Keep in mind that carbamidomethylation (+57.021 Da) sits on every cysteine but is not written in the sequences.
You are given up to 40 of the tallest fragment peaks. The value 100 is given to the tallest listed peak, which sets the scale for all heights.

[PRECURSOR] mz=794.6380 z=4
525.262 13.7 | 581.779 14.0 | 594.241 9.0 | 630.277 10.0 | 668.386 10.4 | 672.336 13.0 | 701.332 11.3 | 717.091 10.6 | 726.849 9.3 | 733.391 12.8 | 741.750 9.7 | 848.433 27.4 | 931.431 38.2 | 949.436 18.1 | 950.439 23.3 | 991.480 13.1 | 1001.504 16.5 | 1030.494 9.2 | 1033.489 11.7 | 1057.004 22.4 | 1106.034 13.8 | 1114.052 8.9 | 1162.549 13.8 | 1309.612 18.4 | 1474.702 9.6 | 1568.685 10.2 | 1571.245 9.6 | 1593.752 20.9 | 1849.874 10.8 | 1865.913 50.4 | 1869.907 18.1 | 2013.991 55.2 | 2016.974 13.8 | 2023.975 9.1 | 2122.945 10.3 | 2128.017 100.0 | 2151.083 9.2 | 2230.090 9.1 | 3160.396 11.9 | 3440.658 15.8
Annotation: 2128.017 [y18], 2013.991 [y17], 931.431 [b8-H2O], 1309.612 [b11], 949.436 [b8], 581.779 [b10^2], 1162.549 [b10], 991.480 [y8-NH3], 701.332 [b6], 1849.874 [y16-NH3], 630.277 [b5], 1030.494 [b9-H2O], 1114.052 [y19^2]
Suggested sequence: LYHSEAFTVNFGDTEEAKKQINDYVEK
Confidence: 0.60
Could also be: nothing close

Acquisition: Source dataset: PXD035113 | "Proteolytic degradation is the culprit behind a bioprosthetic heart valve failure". The sample was sourced from Homo sapiens. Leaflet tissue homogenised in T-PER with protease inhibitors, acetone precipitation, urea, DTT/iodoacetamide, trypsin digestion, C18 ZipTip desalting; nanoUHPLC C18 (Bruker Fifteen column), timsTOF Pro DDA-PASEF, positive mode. Protein cleavage by trypsin.